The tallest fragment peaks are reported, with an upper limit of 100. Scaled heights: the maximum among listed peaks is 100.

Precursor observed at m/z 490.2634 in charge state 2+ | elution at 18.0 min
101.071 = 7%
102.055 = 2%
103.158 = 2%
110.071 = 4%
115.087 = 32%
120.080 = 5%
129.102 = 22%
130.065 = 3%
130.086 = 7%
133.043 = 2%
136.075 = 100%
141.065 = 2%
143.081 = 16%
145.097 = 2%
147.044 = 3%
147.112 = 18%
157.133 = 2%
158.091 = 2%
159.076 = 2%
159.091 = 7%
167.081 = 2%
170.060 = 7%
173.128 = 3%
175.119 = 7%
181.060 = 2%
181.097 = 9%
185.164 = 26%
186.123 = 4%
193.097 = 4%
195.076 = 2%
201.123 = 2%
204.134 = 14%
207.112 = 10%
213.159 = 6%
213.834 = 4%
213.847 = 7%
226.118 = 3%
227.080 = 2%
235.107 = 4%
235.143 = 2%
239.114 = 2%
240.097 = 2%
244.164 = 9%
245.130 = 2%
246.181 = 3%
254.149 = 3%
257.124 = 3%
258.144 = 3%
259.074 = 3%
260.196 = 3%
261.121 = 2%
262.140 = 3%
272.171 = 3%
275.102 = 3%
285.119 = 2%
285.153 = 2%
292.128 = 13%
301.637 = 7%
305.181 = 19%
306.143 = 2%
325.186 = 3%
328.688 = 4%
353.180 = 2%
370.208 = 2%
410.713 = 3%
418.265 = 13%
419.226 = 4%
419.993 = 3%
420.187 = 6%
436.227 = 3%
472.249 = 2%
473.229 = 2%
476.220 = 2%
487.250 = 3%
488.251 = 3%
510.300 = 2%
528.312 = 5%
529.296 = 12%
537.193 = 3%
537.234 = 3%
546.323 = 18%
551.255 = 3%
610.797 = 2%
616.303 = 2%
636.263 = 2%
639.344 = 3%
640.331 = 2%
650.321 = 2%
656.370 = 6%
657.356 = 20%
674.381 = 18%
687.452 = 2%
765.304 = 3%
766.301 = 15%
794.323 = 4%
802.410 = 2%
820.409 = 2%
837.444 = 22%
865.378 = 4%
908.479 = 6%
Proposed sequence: AAYQQLTGK
Conf.: 99%
Close rivals: nothing close
Modified residues: none
Intensity explained: 62%
Bond coverage: 8 of 8
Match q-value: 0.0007
Precursor neutral mass: 978.512 Da
Order taken from the database: none
What each peak is:
imm(Q)	101.071
a2	115.087
y1-H2O	129.102
y1-NH3	130.086
imm(Y)	136.075
int TG-H2O	141.065
b2	143.081
y1	147.112
int TG	159.076
y2-H2O	186.123
y4-NH3^2+	201.123
y2	204.134
int AY-CO	207.112
int AY	235.107
int QQ	257.124
int YQ	292.128
y3	305.181
b3	306.143
y6-H2O^2+	328.688
int QQL	370.208
y7-NH3^2+	410.713
y4	418.265
y7^2+	419.226
int YQQ	420.187
y5-H2O	528.312
y5-NH3	529.296
y5	546.323
y6-H2O	656.370
y6-NH3	657.356
y6	674.381
y7	837.444
y8	908.479

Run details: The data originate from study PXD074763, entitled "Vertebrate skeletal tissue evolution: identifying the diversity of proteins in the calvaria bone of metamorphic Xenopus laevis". The sample material stems from Xenopus laevis. Sample details: material: calvaria bone (frontoparietal); time: stage NF60 (metamorphic tadpole). For digestion, trypsin was used. Instrument: Q Exactive HF-X; fragmentation: HCD.